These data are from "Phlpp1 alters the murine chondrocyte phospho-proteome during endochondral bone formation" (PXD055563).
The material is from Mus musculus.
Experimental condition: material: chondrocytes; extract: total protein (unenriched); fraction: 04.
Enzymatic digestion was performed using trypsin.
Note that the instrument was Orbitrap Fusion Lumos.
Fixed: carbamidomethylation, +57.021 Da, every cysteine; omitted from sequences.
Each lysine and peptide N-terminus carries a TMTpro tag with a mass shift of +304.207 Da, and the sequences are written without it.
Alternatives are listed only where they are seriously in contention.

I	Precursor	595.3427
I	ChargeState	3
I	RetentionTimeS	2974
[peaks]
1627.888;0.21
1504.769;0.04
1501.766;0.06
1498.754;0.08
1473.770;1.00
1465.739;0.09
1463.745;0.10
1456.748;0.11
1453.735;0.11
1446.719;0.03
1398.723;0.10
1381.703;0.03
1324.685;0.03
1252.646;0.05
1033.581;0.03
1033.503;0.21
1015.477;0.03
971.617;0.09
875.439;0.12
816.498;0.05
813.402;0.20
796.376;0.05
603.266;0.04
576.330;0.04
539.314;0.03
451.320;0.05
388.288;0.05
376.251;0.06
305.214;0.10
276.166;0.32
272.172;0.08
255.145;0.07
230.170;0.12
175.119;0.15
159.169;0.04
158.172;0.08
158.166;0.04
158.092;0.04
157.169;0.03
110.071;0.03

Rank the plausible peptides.
AYKPIGNCPR 0.99

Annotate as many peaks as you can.
y1 (175.12) | y2 (272.17) | y5 (603.27) | y7 (813.40) | b1 (376.25) | b2 (539.31) | b3 (971.62) | y1-NH3 (158.09) | y2-NH3 (255.15) | y7-NH3 (796.38) | intact tag (305.21)

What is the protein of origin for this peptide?
Transmembrane glycoprotein NMB (Gpnmb, Q99P91), residues 528 to 537.

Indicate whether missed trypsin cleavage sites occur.
No site was missed.

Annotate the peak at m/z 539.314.
Peak m/z 539.314 -> b2: the first 2 residues (AY), charge 1+.